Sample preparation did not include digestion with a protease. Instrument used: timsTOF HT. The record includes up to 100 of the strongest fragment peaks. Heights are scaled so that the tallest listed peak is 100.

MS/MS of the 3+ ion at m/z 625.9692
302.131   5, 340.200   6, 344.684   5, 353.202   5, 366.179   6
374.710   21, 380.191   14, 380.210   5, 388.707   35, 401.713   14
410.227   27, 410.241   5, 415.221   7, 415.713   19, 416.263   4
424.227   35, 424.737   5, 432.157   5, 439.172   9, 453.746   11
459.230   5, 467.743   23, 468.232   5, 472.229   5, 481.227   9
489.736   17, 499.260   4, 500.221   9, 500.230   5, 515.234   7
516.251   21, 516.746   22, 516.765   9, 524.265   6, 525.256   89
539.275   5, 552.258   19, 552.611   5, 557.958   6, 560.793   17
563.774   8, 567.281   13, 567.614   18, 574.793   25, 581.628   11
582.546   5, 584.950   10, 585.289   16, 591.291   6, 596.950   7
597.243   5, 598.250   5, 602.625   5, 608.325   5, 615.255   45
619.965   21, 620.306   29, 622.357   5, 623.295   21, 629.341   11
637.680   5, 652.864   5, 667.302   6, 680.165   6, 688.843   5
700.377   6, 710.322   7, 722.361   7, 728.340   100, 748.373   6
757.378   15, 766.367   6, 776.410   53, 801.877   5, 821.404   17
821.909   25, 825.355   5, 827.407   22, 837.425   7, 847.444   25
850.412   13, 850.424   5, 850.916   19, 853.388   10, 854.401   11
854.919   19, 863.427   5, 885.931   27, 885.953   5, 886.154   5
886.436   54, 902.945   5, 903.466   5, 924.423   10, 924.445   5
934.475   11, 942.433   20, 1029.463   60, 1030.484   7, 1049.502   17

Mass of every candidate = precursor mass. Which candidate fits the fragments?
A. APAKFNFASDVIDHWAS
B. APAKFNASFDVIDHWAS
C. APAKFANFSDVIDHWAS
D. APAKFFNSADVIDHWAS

A - APAKFNFASDVIDHWAS.

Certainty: 99%
Peak annotations: 366.179 (internal IDH); 380.191 (b7-NH3++); 388.707 (b7++); 415.221 (b8-H2O++); 415.713 (b8-NH3++); 424.227 (b8++); 439.172 (internal DHW); 459.230 (b9-NH3++); 467.743 (b9++); 500.221 (y4); 515.234 (y9++); 516.251 (b10-H2O++); 516.746 (b10-NH3++); 525.256 (b10++); 552.258 (internal IDHW); 574.793 (b11++); 597.243 (y5-H2O); 615.255 (y5); 619.965 (precursor-H2O+++); 620.306 (precursor-NH3+++); 629.341 (b6); 688.843 (b13++); 710.322 (y6-H2O); 728.340 (y6); 748.373 (b14-H2O++); 757.378 (b14++); 776.410 (b7); 827.407 (y7); 847.444 (b8); 850.412 (b15++); 850.916 (b15++ isotope); 854.401 (y15++); 885.931 (b16++); 886.436 (b16++ isotope); 902.945 (y16++); 924.423 (y8-H2O); 934.475 (b9); 942.433 (y8); 1029.463 (y9); 1049.502 (b10)